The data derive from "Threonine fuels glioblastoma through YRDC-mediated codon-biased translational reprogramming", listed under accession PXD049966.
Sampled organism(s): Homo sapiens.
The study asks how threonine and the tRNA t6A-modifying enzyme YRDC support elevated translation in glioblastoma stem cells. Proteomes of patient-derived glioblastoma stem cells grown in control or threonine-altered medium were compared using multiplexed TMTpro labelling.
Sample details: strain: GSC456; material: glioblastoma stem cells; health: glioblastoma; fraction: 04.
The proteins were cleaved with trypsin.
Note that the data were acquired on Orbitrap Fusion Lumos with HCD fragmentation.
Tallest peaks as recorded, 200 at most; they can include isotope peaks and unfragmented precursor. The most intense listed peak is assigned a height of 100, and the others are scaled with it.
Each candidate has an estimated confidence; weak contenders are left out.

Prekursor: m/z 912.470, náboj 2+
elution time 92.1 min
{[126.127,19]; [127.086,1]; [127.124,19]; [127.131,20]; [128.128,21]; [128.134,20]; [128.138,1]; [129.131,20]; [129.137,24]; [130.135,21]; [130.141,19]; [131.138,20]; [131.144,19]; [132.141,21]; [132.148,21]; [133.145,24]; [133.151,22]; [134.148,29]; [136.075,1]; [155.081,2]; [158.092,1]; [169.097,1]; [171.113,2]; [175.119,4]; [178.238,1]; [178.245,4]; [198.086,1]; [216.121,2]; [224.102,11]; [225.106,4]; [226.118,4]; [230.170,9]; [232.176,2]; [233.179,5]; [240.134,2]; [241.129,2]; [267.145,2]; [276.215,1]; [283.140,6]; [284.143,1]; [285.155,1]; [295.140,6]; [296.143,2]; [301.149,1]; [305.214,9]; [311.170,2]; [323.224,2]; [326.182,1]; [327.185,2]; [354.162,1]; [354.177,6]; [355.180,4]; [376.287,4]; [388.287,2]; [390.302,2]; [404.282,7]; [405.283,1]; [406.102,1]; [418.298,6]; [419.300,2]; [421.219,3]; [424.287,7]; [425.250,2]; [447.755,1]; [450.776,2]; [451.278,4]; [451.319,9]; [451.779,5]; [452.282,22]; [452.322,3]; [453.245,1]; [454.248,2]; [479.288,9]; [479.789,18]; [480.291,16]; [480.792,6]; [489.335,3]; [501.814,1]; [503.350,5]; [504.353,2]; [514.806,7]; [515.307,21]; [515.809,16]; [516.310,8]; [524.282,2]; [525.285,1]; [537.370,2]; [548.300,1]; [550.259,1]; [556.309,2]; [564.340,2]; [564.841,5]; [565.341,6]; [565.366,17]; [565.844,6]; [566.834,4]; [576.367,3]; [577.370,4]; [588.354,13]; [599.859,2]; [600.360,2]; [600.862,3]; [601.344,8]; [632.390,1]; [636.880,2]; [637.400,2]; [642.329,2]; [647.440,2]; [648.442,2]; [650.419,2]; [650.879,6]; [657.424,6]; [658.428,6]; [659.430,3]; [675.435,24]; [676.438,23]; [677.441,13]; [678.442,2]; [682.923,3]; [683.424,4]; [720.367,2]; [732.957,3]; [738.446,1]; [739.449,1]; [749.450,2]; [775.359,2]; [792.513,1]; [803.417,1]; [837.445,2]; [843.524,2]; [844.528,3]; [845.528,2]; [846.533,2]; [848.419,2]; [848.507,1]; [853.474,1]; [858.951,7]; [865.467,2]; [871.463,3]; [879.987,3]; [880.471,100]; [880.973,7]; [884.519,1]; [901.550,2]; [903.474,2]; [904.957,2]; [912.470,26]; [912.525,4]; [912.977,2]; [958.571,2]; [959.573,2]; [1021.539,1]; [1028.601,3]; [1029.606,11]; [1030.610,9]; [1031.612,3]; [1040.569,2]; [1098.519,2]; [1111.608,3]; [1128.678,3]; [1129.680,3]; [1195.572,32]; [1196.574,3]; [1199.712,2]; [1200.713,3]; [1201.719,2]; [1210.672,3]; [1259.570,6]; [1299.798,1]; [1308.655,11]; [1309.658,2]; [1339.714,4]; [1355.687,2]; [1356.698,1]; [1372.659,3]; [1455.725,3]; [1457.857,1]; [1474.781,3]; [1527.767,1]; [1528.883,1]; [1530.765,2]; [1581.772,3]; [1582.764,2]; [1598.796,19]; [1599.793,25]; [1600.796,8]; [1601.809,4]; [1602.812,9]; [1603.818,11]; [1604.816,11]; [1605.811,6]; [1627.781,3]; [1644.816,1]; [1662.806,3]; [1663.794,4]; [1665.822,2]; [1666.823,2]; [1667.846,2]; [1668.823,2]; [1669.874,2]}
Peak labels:
reporter ion	126.127
reporter ion	127.124
reporter ion	127.131
reporter ion	128.128
reporter ion	128.134
reporter ion	128.138
reporter ion	129.131
reporter ion	129.137
reporter ion	130.135
reporter ion	130.141
reporter ion	131.138
reporter ion	131.144
reporter ion	132.141
reporter ion	132.148
reporter ion	133.145
reporter ion	133.151
reporter ion	134.148
imm. Y	136.075
y1-NH3	158.092
y1	175.119
whole tag	305.214
y3-CH4SO	421.219
a1	424.287
b1	452.282
a2	537.370
y4-CH4SO	550.259
b2	565.366
y6-CH4SO	720.367
b4	749.450
y7-CH4SO	848.419
prec-CH4SO++	880.471
prec-CH4SO++ isotope	880.973
prec++	912.470
prec++ isotope	912.977
b6	1040.569
y9-CH4SO	1098.519
b7	1111.608
y10-CH4SO	1195.572
y10-CH4SO isotope	1196.574
b8	1210.672
y10	1259.570
y11-CH4SO	1308.655
y11-CH4SO isotope	1309.658
b9	1339.714
y11	1372.659
Likeliest peptide: (tmtpro)-FLPSYQAVEYM(ox)R
Confidence in the match: 90%
Molecular formula: C78[13C]7H127N17[15N]2O23S
Calculated monoisotopic mass: 1822.9248 Da
Share of listed intensity explained: 49%
From protein: N(4)-(beta-N-acetylglucosaminyl)-L-asparaginase (AGA, P20933)
Location: 266-277
Organism: Homo sapiens
Neutral mass: 1822.925 Da
Residues the ladder does not order: P3-S4, Y5-Q6, Y10-M11